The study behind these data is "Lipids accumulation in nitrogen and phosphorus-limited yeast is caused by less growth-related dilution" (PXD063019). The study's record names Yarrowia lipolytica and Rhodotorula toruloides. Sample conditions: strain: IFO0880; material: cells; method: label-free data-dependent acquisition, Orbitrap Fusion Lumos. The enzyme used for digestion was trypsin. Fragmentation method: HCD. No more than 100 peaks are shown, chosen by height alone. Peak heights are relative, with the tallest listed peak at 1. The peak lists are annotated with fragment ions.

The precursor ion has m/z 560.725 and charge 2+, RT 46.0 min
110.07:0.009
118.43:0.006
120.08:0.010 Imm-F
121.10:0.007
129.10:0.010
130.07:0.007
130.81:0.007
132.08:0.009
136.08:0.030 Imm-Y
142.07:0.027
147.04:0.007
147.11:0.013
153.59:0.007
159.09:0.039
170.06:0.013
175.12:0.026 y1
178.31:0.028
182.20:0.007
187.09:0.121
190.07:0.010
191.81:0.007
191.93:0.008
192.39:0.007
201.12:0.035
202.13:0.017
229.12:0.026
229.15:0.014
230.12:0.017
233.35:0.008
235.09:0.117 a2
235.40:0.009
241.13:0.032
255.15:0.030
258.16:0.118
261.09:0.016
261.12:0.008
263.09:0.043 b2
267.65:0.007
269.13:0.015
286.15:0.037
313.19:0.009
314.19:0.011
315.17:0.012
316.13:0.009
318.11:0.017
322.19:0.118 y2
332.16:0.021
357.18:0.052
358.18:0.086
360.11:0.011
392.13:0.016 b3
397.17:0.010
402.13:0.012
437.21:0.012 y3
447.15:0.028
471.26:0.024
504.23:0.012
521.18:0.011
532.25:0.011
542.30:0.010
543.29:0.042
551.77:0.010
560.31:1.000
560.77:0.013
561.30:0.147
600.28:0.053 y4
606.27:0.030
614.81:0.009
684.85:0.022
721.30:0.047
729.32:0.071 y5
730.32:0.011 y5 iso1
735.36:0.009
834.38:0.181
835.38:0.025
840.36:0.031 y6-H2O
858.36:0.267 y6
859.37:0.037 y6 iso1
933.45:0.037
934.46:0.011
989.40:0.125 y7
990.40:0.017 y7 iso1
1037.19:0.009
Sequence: MMEEYDFR, probability 0.99
Modifications: none
Molecular formula: C48H69N11O16S2
Theoretical neutral mass: 1119.4365 Da
Bond coverage: 7 of 7